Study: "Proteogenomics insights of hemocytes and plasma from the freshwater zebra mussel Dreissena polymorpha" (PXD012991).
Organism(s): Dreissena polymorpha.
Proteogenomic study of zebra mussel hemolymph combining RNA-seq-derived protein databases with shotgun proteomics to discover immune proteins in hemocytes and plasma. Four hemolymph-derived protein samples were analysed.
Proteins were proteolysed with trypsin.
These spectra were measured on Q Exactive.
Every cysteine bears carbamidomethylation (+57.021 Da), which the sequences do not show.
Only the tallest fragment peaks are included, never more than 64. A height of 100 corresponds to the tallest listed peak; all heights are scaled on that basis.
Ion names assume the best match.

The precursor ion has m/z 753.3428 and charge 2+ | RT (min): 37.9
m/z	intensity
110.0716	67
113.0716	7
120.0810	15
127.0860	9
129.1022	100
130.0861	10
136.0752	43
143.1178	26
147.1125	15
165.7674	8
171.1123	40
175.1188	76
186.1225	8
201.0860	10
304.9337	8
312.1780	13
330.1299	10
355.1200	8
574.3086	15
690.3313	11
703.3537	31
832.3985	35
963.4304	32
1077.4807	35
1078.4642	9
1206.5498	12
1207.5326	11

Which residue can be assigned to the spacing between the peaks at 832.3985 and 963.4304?
The distance between the peaks is 131.0319, which fits the residue mass of methionine (M), 131.0405.

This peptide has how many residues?
Residues: 12.

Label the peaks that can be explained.
175.1188 (y1 +R); 312.1780 (y2 +H); 574.3086 (y4 +YV); 703.3537 (y5 +E); 832.3985 (y6 +E); 963.4304 (y7 +M); 1077.4807 (y8 +N); 171.1123 (b2 +VA); 143.1178 (a2); 201.0860 (int. AE); 330.1299 (int. AEE); 110.0716 (immonium H); 136.0752 (immonium Y)

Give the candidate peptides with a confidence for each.
#1 VAEENMEEYVHR, high

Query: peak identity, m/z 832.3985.
The ion y6 accounts for m/z 832.3985: the last 6 residues (EEYVHR), charge 1+.

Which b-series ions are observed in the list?
b2.

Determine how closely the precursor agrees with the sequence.
The calculated m/z equals 753.3381; accordingly, the error equals +6.2 ppm.